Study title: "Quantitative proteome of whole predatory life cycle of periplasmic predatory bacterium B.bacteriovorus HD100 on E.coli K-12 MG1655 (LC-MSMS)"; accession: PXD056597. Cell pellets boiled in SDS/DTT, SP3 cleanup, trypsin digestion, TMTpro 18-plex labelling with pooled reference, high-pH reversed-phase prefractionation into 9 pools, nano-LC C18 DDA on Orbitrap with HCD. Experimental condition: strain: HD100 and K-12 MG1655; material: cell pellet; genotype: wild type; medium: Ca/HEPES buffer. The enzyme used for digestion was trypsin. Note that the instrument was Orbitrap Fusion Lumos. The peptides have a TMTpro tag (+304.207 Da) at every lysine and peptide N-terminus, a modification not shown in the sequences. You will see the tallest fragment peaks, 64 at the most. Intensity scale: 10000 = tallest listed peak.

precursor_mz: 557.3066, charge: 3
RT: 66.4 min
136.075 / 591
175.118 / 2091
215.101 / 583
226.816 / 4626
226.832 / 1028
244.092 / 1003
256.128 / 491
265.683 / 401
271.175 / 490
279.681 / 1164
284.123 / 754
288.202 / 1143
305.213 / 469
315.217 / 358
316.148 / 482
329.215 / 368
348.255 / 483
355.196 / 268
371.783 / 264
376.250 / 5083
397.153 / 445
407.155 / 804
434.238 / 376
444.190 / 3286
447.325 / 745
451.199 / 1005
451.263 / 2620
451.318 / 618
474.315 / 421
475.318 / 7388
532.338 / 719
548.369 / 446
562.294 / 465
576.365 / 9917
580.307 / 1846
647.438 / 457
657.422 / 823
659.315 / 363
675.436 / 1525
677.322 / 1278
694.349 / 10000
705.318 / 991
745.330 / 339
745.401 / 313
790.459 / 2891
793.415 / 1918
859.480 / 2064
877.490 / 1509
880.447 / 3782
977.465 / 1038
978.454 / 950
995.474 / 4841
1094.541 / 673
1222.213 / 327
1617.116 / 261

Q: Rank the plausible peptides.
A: AVTVDSVNEYIR
Reliability: 0.99
Other possibilities: none

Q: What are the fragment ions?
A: {"175.12": "y1", "288.20": "y2", "451.26": "y3", "580.31": "y4", "694.35": "y5", "793.42": "y6", "880.45": "y7", "995.47": "y8", "1094.54": "y9", "376.25": "b1", "475.32": "b2", "576.37": "b3", "675.44": "b4", "790.46": "b5", "877.49": "b6", "271.18": "y2-NH3", "434.24": "y3-NH3", "562.29": "y4-H2O", "677.32": "y5-NH3", "977.47": "y8-H2O", "978.45": "y8-NH3", "657.42": "b4-H2O", "859.48": "b6-H2O", "348.26": "a1", "447.33": "a2", "548.37": "a3", "647.44": "a4", "215.10": "internal VD", "244.09": "internal NE", "316.15": "internal TVD", "407.16": "internal NEY", "136.08": "imm Y", "305.21": "tag ion"}

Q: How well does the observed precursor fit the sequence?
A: By calculation the m/z is 557.3075, which means an error of -1.7 ppm.

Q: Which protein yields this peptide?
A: Probable zinc proteinase (pepR, Q6MMS1), residues 382 to 393.

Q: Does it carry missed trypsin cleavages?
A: None present.